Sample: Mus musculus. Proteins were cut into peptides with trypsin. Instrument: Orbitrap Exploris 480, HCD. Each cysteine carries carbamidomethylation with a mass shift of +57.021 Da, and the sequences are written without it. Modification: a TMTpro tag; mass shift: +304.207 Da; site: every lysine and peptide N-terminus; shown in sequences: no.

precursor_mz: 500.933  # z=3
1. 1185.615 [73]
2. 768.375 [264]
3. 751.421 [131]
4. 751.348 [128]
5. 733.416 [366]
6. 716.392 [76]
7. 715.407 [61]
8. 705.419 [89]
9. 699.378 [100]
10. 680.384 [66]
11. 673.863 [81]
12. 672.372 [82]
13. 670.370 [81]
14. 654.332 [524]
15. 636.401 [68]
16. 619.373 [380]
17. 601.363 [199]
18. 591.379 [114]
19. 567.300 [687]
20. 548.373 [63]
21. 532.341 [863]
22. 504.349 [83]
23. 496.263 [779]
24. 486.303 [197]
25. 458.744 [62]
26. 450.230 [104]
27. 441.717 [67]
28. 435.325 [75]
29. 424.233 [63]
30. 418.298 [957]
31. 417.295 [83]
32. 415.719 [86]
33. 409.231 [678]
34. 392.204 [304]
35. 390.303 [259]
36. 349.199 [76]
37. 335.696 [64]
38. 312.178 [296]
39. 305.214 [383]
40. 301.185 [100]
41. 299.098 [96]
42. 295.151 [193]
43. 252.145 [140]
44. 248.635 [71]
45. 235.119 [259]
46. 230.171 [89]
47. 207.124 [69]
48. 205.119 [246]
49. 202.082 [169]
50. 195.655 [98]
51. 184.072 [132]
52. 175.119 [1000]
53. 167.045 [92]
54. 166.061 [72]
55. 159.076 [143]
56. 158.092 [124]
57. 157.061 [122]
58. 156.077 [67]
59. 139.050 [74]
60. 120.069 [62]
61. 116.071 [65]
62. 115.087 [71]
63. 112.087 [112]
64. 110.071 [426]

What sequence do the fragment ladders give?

The 3+ precursor ion, m/z 500.933, has neutral mass 1499.777 Da.

y series, reading in from the C-terminus, initial value water plus a proton (19.018):
y1 175.119: +156.101 = R
y2 312.178: +137.059 = H
y3 409.231: +97.053 = P
y4 496.263: +87.032 = S
y5 567.300: +71.037 = A
y6 654.332: +87.032 = S
y7 768.375: +114.043 = N
Last y ion to MH+: 732.41 = a gap (residues unknown)

Here is the b series, read from the N-terminus and starting from a proton (1.007):
b1 418.298: +417.291 = L/I with the terminal +304.21
b2 532.341: +114.043 = N
b3 619.373: +87.032 = S
b4 733.416: +114.043 = N

The matched peptide is LNSNNSASPHR, calculated mass 1499.777 Da. The mass differences alone cannot distinguish L from I.

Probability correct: 0.99
Annotation: 110.071 -> imm. H, 112.087 -> imm. R-NH3, 158.092 -> y1-NH3, 159.076 -> internal SA, 175.119 -> y1, 184.072 -> internal NS-H2O, 202.082 -> internal NS, 205.119 -> y3(2+), 207.124 -> internal PH-CO, 235.119 -> internal PH, 248.635 -> y4(2+), 295.151 -> y2-NH3, 305.214 -> cleaved tag, 312.178 -> y2, 390.303 -> a1, 392.204 -> y3-NH3, 409.231 -> y3, 418.298 -> b1, 441.717 -> y8(2+), 496.263 -> y4, 504.349 -> a2, 532.341 -> b2, 567.300 -> y5, 591.379 -> a3, 601.363 -> b3-H2O, 619.373 -> b3, 654.332 -> y6, 705.419 -> a4, 715.407 -> b4-H2O, 716.392 -> b4-NH3, 733.416 -> b4, 751.348 -> y7-NH3, 768.375 -> y7